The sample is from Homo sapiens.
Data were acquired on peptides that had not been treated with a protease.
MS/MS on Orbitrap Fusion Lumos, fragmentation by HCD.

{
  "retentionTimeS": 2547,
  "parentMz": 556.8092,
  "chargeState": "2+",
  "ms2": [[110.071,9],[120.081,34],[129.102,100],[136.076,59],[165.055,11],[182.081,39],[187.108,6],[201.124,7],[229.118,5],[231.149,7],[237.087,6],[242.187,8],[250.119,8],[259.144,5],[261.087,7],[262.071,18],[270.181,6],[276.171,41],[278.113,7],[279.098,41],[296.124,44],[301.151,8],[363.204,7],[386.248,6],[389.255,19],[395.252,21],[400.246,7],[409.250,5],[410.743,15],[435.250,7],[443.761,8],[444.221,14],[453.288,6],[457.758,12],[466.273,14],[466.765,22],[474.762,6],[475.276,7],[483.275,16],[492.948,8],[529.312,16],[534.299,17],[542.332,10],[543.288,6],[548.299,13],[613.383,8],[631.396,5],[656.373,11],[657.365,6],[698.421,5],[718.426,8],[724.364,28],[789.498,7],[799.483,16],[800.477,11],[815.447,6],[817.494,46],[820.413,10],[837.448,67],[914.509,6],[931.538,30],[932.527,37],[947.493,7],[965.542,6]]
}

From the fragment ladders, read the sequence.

The precursor appears at m/z 556.8092 with charge 2+; its neutral mass is 1111.604 Da.

y fragments, read from the C-terminus, starting with one water and one proton (19.018):
y1 182.081: +163.063 = Y
y2 296.124: +114.043 = N
y? 724.364: +428.240 = an unresolved gap
y? 837.448: +113.084 = L/I
y? 965.542: +128.094 = K
Last y ion to MH+: 147.07 = F

b series, read from the N-terminus, beginning at a proton (1.007):
b2 276.171: +275.164 = tentatively F + K, order unknown
b3 389.255: +113.084 = L/I
b5 631.396: +242.141 = tentatively E + L/I, or K + N, order unknown
b6 718.426: +87.030 = S
b7 817.494: +99.068 = V
b8 931.538: +114.044 = N
How far from the last b ion to MH+ minus water? 163.06 = Y

Reading, N- to C-terminus: FKL<242.141>SVNY (unresolved stretches are given as masses). Each L may be isoleucine.

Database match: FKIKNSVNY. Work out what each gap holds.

242.141: KN, 242.138 by calculation
Peptide mass: 1111.603 Da (calculated).

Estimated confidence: 0.99
Fragment ions: immonium F 120.08 | immonium Y 136.08 | y1 182.08 | int(SV) 187.11 | int(KI) 242.19 | b2-17 259.14 | b2 276.17 | y2-18 278.11 | y2-17 279.10 | y2 296.12 | int(NSV) 301.15 | b3 389.26 | b7-18^2+ 400.25 | b7^2+ 409.25 | b8-17^2+ 457.76 | b8^2+ 466.27 | y8-17^2+ 474.76 | y8^2+ 483.28 | prec-17^2+ 548.30 | b5-18 613.38 | b5 631.40 | b6 718.43 | y6 724.36 | a7 789.50 | b7-18 799.48 | b7 817.49 | y7-17 820.41 | y7 837.45 | b8-17 914.51 | b8 931.54 | y8 965.54